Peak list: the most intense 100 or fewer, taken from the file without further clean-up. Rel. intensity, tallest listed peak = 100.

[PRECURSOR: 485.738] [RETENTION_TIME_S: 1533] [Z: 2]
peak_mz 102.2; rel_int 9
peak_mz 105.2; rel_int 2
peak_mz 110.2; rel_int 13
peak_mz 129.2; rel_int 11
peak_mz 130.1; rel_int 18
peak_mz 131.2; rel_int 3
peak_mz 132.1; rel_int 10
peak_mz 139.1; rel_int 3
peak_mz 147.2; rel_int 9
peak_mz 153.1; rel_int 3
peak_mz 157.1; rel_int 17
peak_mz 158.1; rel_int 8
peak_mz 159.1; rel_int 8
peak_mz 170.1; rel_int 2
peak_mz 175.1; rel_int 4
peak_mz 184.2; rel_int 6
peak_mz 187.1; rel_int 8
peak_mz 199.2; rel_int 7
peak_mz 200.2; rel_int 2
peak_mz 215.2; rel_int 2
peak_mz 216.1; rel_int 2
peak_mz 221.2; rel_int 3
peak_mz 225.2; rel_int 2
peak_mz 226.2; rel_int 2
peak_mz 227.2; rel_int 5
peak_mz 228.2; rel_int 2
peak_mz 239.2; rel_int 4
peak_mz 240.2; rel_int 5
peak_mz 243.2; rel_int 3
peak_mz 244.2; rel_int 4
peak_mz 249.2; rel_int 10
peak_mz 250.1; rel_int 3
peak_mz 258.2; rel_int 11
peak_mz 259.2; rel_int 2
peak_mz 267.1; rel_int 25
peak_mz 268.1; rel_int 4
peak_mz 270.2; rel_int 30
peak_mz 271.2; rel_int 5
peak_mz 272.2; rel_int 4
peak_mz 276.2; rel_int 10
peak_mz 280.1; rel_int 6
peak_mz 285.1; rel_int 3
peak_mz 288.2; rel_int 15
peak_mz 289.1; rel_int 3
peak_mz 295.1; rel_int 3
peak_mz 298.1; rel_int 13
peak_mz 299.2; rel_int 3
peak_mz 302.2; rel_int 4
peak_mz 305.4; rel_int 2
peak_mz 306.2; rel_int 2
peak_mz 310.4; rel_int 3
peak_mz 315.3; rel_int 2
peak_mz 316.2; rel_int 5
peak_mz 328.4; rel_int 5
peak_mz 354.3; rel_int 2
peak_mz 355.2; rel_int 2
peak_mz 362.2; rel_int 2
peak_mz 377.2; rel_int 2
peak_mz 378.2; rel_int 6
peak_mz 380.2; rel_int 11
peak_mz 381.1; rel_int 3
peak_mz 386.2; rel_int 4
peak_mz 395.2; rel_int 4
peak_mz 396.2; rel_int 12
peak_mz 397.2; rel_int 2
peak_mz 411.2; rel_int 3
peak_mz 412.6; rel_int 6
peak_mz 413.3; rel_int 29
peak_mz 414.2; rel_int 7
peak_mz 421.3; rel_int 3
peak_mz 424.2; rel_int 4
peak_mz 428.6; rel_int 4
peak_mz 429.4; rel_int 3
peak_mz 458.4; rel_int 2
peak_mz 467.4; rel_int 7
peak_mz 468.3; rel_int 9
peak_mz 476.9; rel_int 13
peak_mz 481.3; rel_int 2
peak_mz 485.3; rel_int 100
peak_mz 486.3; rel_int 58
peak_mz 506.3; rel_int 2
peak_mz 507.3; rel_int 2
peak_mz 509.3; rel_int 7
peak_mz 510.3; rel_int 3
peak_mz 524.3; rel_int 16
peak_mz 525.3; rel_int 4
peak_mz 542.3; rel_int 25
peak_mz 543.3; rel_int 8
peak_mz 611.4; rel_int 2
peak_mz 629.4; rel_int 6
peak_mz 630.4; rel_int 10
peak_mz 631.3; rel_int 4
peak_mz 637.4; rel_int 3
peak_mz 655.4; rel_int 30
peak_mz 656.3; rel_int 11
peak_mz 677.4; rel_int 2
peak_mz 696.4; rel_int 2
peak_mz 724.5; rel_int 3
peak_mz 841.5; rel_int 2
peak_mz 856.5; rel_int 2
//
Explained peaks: y5 = 655.4, y3 = 413.3, y4 = 542.3, a2 = 288.2, parent-H2O++ = 476.9, b2-H2O = 298.1, imm. H = 110.2, y1-H2O = 129.2, y5 13C = 656.3, y2 = 276.2, a1 = 102.2, y1 = 147.2, y4 13C = 543.3, y3 13C = 414.2, y5++ = 328.4, b2 = 316.2, y3-H2O = 395.2, y6++ = 421.3, b3-H2O = 411.2, b5-H2O = 677.4, y6 = 841.5
Plausible peptides:
1) EWIEHEK - 99%
Mods: none; Chemical formula: C44H63N11O14; Matched intensity: 28%; Backbone bonds with an ion: 6 of 6; Protein: Paraflagellar rod protein (Tb03.5L5.480, Q580U4)

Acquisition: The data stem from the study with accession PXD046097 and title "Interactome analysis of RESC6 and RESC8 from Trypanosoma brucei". Organism of origin: Trypanosoma brucei. Sample conditions: strain: procyclic form 29-13; material: mitochondrial extract; extract: streptavidin pulldown of biotinylated proteins; genotype: RESC6-TurboID, RESC14 RNAi. Protease used: trypsin. These are HCD spectra acquired on Orbitrap Fusion Lumos. Fragment tolerance: 0.5 m/z.